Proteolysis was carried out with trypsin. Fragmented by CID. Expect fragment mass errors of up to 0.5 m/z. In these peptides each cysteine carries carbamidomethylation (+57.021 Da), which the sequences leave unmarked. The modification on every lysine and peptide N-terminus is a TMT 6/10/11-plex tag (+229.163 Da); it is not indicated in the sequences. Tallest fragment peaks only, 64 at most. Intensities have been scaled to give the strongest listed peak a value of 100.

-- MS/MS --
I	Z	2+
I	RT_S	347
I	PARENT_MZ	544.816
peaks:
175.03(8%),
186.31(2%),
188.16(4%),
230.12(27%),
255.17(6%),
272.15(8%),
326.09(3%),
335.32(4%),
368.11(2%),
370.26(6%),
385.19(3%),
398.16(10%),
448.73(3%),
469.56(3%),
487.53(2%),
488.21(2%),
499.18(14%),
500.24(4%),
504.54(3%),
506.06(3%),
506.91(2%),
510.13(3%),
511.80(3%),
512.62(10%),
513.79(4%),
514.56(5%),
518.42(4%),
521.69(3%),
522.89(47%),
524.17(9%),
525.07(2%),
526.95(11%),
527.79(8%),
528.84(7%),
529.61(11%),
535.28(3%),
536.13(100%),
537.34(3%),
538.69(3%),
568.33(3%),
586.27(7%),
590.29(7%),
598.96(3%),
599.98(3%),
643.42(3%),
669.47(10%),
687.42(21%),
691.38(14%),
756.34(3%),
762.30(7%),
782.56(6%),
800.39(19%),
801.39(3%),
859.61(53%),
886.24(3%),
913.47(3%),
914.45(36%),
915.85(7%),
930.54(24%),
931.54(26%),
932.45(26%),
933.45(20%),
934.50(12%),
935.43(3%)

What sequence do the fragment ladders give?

From precursor m/z 544.816 and charge 2+, the neutral mass comes to 1087.617 Da.

y series, reading in from the C-terminus, initial value water plus a proton (19.018):
y1 175.03: +156.01 = R
y ion 590.29: +415.26 = a stretch that the mass alone does not identify
y ion 691.38: +101.09 = T
y ion 762.30: +70.92 = A
Subtract the last y ion from the whole peptide (MH+): 326.32 = P with the terminal +229.16

In the b series, reading runs from the N-terminus and begins at a proton (1.007):
b2 398.16: +397.15 = a gap that may be A + P, after taking off the terminal +229.16 (this step gives no order)
b3 499.18: +101.02 = T
b4 586.27: +87.09 = S
b5 687.42: +101.15 = T
b6 800.39: +112.97 = L/I
b7 914.45: +114.06 = N
Subtracting water and the last b ion from MH+: 156.16 = R

For the matched peptide, PATSTLNR, the calculated mass is 1087.619 Da. The mass differences alone cannot distinguish L from I.

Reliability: confident
Peak assignments:
mz,ion
536.13,precursor-H2O++
914.45,b7+
687.42,b5+
800.39,b6+
691.38,y6+
499.18,b3+
398.16,b2+
272.15,y2-NH3+
175.03,y1+
590.29,y5+
762.30,y7+
586.27,b4+
370.26,a2+
500.24,b3+ isotope
801.39,b6+ isotope
385.19,y3-NH3+
568.33,b4-H2O+